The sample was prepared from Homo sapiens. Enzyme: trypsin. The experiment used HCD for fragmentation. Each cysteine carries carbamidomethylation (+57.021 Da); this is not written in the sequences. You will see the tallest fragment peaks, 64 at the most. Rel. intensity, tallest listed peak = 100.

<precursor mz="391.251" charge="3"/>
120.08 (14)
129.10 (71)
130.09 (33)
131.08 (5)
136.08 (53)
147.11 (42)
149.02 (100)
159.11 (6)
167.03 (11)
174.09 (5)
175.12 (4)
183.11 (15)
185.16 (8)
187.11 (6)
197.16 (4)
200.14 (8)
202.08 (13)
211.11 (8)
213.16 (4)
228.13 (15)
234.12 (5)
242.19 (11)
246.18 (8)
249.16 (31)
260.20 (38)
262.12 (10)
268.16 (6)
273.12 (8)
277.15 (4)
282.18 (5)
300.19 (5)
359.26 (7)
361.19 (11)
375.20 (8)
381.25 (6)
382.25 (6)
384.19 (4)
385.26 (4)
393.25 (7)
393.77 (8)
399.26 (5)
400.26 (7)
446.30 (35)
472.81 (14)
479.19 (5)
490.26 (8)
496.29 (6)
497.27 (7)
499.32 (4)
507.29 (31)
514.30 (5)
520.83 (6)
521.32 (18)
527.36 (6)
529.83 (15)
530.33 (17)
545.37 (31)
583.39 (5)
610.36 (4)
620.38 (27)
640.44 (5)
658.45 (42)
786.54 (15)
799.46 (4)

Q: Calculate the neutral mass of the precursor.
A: 1170.731 Da, i.e. (m/z − 1.00728) × 3.

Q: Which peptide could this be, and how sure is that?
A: {"INSAKLVSVLK": "confident, 99%"}

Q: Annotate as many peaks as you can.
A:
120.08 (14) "unknown"
129.10 (71) "y1-H2O"
130.09 (33) "y1-NH3"
131.08 (5) "unknown"
136.08 (53) "unknown"
147.11 (42) "y1"
149.02 (100) "unknown"
159.11 (6) "unknown"
167.03 (11) "unknown"
174.09 (5) "unknown"
175.12 (4) "unknown"
183.11 (15) "unknown"
185.16 (8) "unknown"
187.11 (6) "unknown"
197.16 (4) "unknown"
200.14 (8) "a2"
202.08 (13) "unknown"
211.11 (8) "b2-NH3"
213.16 (4) "unknown"
228.13 (15) "b2"
234.12 (5) "unknown"
242.19 (11) "y2-H2O"
246.18 (8) "unknown"
249.16 (31) "unknown"
260.20 (38) "y2"
262.12 (10) "unknown"
268.16 (6) "unknown"
273.12 (8) "int. NSA"
277.15 (4) "unknown"
282.18 (5) "int. LVS-H2O"
300.19 (5) "int. LVS"
359.26 (7) "y3"
361.19 (11) "unknown"
375.20 (8) "unknown"
381.25 (6) "unknown"
382.25 (6) "unknown"
384.19 (4) "unknown"
385.26 (4) "y7-NH3++"
393.25 (7) "unknown"
393.77 (8) "y7++"
399.26 (5) "int. LVSV"
400.26 (7) "int. SAKL"
446.30 (35) "y4"
472.81 (14) "y9++"
479.19 (5) "unknown"
490.26 (8) "unknown"
496.29 (6) "b5-H2O"
497.27 (7) "b5-NH3"
499.32 (4) "unknown"
507.29 (31) "unknown"
514.30 (5) "b5"
520.83 (6) "y10-H2O++"
521.32 (18) "y10-NH3++"
527.36 (6) "y5-H2O"
529.83 (15) "y10++"
530.33 (17) "y10++ 13C"
545.37 (31) "y5"
583.39 (5) "unknown"
610.36 (4) "unknown"
620.38 (27) "unknown"
640.44 (5) "y6-H2O"
658.45 (42) "y6"
786.54 (15) "y7"
799.46 (4) "unknown"

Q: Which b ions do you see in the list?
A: b2 and b5.